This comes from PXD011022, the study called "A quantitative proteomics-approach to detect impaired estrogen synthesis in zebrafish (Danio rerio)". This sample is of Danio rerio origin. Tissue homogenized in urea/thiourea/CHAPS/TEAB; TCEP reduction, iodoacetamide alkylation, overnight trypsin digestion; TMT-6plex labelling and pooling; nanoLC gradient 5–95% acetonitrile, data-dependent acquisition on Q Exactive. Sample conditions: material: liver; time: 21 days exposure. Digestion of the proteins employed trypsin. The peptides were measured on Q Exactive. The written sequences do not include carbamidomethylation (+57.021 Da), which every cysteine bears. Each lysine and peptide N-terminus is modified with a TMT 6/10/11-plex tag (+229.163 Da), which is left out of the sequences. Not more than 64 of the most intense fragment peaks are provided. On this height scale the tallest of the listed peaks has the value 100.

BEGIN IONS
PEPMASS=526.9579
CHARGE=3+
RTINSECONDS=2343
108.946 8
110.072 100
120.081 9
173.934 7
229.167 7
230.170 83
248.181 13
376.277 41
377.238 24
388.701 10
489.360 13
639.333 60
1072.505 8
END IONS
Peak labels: y1 +K 376.28 | y2 +L 489.36 | b1 +F 377.24 | b3 +FD 639.33 | b4 2+ +H 388.70 | b7-H2O 1072.51 | Imm-H 110.07 | Imm-F 120.08 | cleaved tag 230.17
Candidate: FFDHENALK, 99%
Chemical formula: C68[13C]8H113N15[15N]2O19
Theoretical neutral mass: 1577.8608 Da
Precursor error: -5.6 ppm
Intensity explained: 91%
Backbone bonds with an ion: 5 of 8
Source protein: Paraoxonase (pon3.1, E7FFZ8)
Residues: 146-154
Organism: Danio rerio
Order not shown by the fragments: F2-D3, E5-A7